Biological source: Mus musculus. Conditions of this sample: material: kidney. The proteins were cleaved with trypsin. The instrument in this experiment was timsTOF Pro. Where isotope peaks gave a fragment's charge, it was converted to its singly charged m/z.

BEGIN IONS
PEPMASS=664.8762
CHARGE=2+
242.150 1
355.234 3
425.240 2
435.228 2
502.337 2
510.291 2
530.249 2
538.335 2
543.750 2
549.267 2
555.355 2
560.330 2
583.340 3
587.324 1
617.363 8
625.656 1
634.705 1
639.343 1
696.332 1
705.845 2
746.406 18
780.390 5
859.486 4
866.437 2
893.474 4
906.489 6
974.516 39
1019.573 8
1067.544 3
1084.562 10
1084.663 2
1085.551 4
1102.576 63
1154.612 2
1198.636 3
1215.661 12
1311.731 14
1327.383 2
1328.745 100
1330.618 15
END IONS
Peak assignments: parent 1328.745, y8 1102.576, y7 974.516, y5 746.406, y9 1215.661, y8-H2O 1084.562, y4 617.363, y8-NH3 1085.551, y6 859.486, y9-NH3 1198.636, b3 355.234, b5 583.340, a5 555.355, y3 502.337, int. LQ 242.150
Leading candidate: ILQDLEDK[+86.0368]IR
P(correct): 0.90
Theoretical neutral mass: 1327.7347 Da
Precursor mass error: +2.3 ppm
Intensity explained: 76%
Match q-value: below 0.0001
From protein: Pleckstrin homology domain-containing family A member 7 (Plekha7, Q3UIL6)
Position in protein: 701-710
Residues the ladder does not order: K8-R10